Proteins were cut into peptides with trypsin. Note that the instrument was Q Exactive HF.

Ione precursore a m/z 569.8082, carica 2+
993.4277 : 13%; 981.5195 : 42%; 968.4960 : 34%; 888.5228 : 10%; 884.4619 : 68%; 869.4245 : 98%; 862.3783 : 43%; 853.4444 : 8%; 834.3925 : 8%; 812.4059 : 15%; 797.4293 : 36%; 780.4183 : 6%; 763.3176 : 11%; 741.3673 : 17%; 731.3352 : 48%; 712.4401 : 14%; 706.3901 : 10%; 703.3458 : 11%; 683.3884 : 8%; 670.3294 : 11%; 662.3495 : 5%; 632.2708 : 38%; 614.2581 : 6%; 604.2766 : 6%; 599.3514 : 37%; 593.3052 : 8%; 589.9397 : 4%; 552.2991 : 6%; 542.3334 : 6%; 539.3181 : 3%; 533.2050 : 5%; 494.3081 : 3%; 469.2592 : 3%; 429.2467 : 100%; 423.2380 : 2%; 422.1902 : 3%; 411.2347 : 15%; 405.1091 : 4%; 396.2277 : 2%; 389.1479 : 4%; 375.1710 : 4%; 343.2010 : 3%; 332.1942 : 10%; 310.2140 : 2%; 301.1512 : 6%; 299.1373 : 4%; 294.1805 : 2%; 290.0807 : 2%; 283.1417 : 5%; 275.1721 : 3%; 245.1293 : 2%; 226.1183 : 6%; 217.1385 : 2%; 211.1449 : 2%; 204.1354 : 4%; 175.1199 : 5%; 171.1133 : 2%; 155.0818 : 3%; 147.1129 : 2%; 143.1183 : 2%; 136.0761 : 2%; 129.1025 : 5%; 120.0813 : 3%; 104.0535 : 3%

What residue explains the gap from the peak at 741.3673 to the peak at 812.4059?
gap=71.0386; residue=alanine (A); residue mass=71.0371

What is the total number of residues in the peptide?
11 residues long.

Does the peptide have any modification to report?
No, nothing to report.

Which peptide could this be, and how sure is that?
GLVGAASNFFR (0.99)

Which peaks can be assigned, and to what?
869.42: y8, 968.50: y9, 741.37: y6, 812.41: y7, 670.33: y5, 175.12: y1, 120.08: imm. F, 469.26: y3, 171.11: b2, 143.12: a2
Further peaks fit a co-eluting peptide: KDC(+57.02)EVVMMIGLPGAGK/3 at m/z 568.96, with 147.11: y1, 204.14: y2, 275.17: y3, 332.19: y4, 429.25: y5, 533.21: b4, 542.33: y6, 599.35: y7, 632.27: b5, 712.44: y8, 731.34: b6, 862.38: b7, 993.43: b8